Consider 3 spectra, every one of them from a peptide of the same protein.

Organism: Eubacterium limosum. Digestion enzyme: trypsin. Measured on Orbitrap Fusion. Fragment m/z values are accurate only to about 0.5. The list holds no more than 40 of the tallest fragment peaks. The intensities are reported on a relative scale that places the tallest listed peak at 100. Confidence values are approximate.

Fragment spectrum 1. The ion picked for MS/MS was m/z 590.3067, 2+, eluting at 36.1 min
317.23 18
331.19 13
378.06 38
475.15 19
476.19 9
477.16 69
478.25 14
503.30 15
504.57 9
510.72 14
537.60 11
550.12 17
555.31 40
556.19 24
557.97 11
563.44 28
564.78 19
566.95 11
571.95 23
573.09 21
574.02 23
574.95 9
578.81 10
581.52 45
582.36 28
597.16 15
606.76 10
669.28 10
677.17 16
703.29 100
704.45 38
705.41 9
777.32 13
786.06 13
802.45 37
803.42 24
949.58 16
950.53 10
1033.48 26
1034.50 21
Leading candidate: DDFVLSWGIK (confidence 99%)
Matched peaks:
317.23: y3
503.30: y4
703.29: y6
802.45: y7
949.58: y8
378.06: b3
477.16: b4
677.17: b6
1033.48: b9
581.52: p-H2O^2
478.25: b4+i
704.45: y6+i
803.42: y7+i
950.53: y8+i
1034.50: b9+i

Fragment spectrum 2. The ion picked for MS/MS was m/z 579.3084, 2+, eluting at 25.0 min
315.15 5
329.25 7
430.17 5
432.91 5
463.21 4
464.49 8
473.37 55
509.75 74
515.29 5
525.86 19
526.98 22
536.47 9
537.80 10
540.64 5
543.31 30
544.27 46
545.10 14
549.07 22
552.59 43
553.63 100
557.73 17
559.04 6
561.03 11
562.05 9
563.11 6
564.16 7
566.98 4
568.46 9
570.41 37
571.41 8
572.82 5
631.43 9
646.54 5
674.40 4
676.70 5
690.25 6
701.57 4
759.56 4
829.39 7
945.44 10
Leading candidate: VIWQSNTPGR (confidence 99%)
Matched peaks:
329.25: y3
430.17: y4
544.27: y5
631.43: y6
945.44: y8
473.37: y8^2
829.39: b7
570.41: p-H2O^2
545.10: y5+i

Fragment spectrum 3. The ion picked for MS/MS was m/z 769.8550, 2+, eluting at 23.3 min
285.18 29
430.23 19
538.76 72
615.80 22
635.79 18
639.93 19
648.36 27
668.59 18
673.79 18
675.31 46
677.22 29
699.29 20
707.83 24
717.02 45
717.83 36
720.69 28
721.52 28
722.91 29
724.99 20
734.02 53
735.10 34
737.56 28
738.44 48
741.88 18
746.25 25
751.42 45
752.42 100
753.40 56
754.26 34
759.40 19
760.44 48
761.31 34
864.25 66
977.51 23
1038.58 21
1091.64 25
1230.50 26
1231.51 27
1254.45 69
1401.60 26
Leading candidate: HFYNLSESNNASR (confidence 99%)
Matched peaks:
648.36: y6
864.25: y8
977.51: y9
1091.64: y10
1254.45: y11
1401.60: y12
285.18: b2
675.31: b5
759.40: y7-H2O
430.23: b3-H2O or y4-NH3

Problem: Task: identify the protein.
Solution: Uncharacterized protein (B2M23_00660, A0AAC9QR19).